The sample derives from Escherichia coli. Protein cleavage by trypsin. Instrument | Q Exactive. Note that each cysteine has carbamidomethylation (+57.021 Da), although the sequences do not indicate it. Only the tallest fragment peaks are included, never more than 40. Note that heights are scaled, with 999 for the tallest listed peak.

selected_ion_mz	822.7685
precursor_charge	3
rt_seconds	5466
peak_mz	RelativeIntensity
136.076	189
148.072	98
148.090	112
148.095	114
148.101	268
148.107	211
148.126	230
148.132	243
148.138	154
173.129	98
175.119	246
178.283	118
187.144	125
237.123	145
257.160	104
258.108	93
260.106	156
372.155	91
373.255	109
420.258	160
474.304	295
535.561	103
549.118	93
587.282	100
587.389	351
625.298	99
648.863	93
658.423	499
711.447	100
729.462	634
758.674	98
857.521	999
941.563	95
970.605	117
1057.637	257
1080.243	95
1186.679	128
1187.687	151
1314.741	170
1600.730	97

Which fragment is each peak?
{"y1": 175.119, "y3": 373.255, "y4": 474.304, "y5": 587.389, "y6": 658.423, "y7": 729.462, "y8": 857.521, "y9": 970.605, "y10": 1057.637, "y11": 1186.679, "y12": 1314.741, "y2-NH3": 257.160, "y7-H2O": 711.447, "y8-H2O²⁺": 420.258, "y12-H2O²⁺": 648.863, "a2": 187.144, "internal QE": 258.108, "internal MQ": 260.106, "Imm-Y": 136.076, "y11 M+1": 1187.687}

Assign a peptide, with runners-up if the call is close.
* LTYTGSLGEVMQESIQAALTVVR | confident, 99%